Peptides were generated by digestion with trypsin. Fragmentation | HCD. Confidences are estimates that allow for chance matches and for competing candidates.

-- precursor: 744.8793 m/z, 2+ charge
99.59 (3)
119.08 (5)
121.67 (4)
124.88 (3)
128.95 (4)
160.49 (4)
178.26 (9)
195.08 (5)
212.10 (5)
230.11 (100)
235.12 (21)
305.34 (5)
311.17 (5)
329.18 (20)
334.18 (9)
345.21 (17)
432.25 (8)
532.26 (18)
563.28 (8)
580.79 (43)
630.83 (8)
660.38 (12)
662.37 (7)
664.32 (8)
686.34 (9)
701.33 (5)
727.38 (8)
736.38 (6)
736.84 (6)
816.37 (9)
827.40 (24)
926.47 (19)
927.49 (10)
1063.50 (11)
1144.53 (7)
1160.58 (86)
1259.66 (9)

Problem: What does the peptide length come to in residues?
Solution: Its length is 13 residues.

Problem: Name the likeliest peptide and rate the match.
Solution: TQVPHVYTMSPTK - firm

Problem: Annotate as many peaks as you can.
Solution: 230.11 -> b2 | 1160.58 -> y10 | 580.79 -> y10^2+ | 827.40 -> y7 | 235.12 -> int. PH | 329.18 -> b3 | 926.47 -> b8 | 532.26 -> y9^2+ | 345.21 -> y3 | 334.18 -> int. VPH | 1259.66 -> y11 | 563.28 -> y5 | 432.25 -> y4 | 664.32 -> y6 | 662.37 -> b6 | 1144.53 -> b10 | 736.38 -> precursor-17^2+ | 212.10 -> b2-18 | 311.17 -> b3-18